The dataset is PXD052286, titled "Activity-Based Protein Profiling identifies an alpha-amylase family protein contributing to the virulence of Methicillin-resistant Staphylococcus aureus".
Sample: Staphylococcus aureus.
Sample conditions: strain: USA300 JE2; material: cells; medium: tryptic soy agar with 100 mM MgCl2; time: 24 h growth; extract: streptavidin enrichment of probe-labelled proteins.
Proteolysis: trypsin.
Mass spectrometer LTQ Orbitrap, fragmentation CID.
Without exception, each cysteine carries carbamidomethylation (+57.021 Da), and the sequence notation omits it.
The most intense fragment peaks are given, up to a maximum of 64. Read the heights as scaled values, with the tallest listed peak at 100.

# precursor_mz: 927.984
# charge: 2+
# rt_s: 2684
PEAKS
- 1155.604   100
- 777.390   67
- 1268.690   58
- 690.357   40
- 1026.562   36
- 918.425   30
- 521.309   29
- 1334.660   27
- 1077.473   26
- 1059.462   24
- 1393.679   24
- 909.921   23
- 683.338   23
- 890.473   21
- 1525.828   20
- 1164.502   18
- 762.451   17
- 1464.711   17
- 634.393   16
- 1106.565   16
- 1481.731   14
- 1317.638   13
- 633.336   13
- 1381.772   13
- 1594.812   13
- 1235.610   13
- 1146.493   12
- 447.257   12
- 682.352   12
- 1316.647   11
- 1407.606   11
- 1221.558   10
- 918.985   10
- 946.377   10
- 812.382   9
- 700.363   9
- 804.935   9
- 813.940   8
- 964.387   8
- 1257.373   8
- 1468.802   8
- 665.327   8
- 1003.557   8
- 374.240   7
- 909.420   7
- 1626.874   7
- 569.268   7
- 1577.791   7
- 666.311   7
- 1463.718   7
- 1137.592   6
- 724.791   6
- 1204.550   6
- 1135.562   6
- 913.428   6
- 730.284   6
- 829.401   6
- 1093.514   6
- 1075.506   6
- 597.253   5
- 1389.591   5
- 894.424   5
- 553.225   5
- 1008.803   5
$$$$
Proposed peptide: NNTGSLIETYQIFLNK (high, 99%)
Molecular formula: C83H131N21O27; Explained intensity: 54%; Backbone bonds with an ion: 12 of 15; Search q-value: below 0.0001; Source protein: Phosphoribosylaminoimidazole-succinocarboxamide synthase (purC, P65891); Location: 214-229; Measured neutral mass: 1853.953 Da; Stretches of unproven order: T9-Y10, N15-K16
Fragment assignments: 374.240 = y(3), 521.309 = y(4), 569.268 = b(6)-H2O, 634.393 = y(5), 682.352 = b(7)-H2O, 683.338 = b(7)-NH3, 700.363 = b(7), 762.451 = y(6), 804.935 = y(14)-H2O^2+, 812.382 = b(8)-NH3, 813.940 = y(14)^2+, 829.401 = b(8), 913.428 = b(9)-NH3, 918.985 = p-H2O^2+, 1026.562 = y(8), 1075.506 = b(10)-H2O, 1093.514 = b(10), 1137.592 = y(9)-H2O, 1155.604 = y(9), 1204.550 = b(11)-NH3, 1268.690 = y(10), 1316.647 = b(12)-H2O, 1317.638 = b(12)-NH3, 1334.660 = b(12), 1381.772 = y(11), 1463.718 = b(13)-H2O, 1464.711 = b(13)-NH3, 1468.802 = y(12), 1481.731 = b(13), 1525.828 = y(13), 1577.791 = b(14)-NH3, 1594.812 = b(14), 1626.874 = y(14)